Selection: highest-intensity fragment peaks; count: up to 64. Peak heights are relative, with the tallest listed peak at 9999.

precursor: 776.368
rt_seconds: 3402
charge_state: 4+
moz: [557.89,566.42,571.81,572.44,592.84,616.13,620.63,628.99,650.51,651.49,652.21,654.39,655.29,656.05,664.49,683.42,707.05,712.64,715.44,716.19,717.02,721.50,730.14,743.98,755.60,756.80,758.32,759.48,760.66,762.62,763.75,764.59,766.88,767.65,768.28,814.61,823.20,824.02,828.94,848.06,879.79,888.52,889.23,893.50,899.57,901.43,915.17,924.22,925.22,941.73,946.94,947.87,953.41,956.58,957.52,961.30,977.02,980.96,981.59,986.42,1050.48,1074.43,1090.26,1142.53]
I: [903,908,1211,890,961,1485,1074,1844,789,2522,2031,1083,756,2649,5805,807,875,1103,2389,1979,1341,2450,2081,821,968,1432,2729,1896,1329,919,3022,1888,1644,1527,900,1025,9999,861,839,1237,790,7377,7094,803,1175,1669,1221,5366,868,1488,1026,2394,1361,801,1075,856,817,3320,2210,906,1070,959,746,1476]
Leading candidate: YGNAAHNDLWNAMSQQAVQDGGGRVTDVK (99%)
Molecular formula: C130H200N42O45S
Matched intensity: 35%
Backbone bonds with an ion: 8 of 28
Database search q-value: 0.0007
Source protein: Aminopeptidase N (A0A8W8MFB7)
Position in protein: 1438-1466
Protein's organism: Magallana gigas
Interpreted peaks:
ion	m/z
b10++	571.81
b11++	628.99
b12++	664.49
y14++	715.44
y16++	823.20
y9+	888.52
b16++	901.43
y18++	924.22
y19++	980.96
b19++	1050.48
b10+	1142.53

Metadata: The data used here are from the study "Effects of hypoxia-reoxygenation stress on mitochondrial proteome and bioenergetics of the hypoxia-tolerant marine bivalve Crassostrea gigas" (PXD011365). Biological source: Magallana gigas. Experimental condition: material: gill mitochondria. Cleaved with trypsin. The experiment used CID for fragmentation. MS2 resolution: low (0.5 m/z tolerance).